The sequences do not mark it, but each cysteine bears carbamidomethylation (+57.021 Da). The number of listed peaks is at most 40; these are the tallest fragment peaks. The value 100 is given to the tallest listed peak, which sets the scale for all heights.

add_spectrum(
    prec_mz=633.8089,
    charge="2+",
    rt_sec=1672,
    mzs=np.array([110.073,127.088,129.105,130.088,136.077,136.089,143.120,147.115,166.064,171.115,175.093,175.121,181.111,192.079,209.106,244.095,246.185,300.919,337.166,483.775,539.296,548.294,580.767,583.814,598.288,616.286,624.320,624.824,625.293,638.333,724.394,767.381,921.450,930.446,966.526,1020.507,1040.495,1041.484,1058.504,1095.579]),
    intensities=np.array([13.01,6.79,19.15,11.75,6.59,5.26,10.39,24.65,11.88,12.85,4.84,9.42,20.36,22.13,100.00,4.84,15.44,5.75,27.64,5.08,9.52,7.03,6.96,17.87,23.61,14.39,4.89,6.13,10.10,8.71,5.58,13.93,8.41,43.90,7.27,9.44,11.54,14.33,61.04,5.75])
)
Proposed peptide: AHQYEQTSFR 0.99
Formula: C55H79N17O18
Calculated monoisotopic mass: 1265.5789 Da
Matched intensity: 58%
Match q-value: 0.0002
Protein match: ATP-dependent helicase/nuclease subunit A (addA, A0A291KE63)
Protein's organism: Brochothrix thermosphacta
Ions assigned: 110.07 [imm(H)], 136.08 [imm(Y)], 175.12 [y1], 181.11 [a2], 209.11 [b2], 337.17 [b3], 598.29 [y9(2+)], 625.29 [precursor-NH3(2+)], 638.33 [y5], 767.38 [y6], 930.45 [y7], 1040.50 [y8-H2O], 1041.48 [y8-NH3], 1058.50 [y8]
Apparently also in the isolation window: VAENKDTYVVK, charge 2, m/z 633.35; its peaks: 147.12 [y1], 171.12 [b2], 246.19 [y2], 724.39 [y6], 921.45 [b8], 1020.51 [b9], 1095.58 [y9]

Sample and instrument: Sample conditions: material: bacterial cells; medium: meat simulation medium; time: exponential growth phase. Proteolytic enzyme: trypsin. The instrument in this experiment was Q Exactive HF-X; ions were fragmented by HCD.